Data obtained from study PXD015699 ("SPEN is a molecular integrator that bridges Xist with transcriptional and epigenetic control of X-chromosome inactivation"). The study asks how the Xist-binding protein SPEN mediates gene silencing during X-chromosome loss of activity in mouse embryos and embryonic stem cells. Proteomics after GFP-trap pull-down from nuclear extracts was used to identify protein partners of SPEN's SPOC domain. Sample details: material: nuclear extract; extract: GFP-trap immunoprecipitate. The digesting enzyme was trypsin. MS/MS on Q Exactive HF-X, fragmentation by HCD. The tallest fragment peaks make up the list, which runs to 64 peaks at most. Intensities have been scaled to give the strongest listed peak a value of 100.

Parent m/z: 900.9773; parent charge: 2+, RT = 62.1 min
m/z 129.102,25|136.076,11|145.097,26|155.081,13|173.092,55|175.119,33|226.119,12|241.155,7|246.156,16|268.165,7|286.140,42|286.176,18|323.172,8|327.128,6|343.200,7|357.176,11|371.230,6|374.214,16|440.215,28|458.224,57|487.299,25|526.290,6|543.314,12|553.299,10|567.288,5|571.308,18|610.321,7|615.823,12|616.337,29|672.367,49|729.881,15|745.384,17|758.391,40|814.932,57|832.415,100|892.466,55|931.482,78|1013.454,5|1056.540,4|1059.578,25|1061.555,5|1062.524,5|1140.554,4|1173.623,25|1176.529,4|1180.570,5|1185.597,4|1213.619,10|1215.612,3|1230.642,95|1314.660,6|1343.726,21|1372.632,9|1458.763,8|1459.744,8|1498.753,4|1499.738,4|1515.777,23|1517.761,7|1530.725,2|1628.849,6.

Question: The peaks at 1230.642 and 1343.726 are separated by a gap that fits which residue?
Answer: A gap of 113.084 fits leucine or isoleucine (L/I), residue mass 113.084.

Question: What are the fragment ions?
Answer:
175.119 → y1
246.156 → y2
374.214 → y3
487.299 → y4
616.337 → y5
745.384 → y6
832.415 → y7
931.482 → y8
1059.578 → y9
1173.623 → y10
1230.642 → y11
615.823 → y11²⁺
1343.726 → y12
672.367 → y12²⁺
1458.763 → y13
729.881 → y13²⁺
1515.777 → y14
758.391 → y14²⁺
1628.849 → y15
814.932 → y15²⁺
173.092 → b2
286.176 → b3
343.200 → b4
458.224 → b5
571.308 → b6
1314.660 → b13
1213.619 → y11-NH3
1498.753 → y14-NH3
155.081 → b2-H2O
268.165 → b3-H2O
440.215 → b5-H2O
553.299 → b6-H2O
610.321 → b7-H2O
145.097 → a2
543.314 → a6
892.466 → precursor-NH3²⁺
286.140 → internal-LGD
357.176 → internal-ALGD

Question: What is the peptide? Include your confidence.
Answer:
1) TALGDIGNKVSEELQAR, 0.99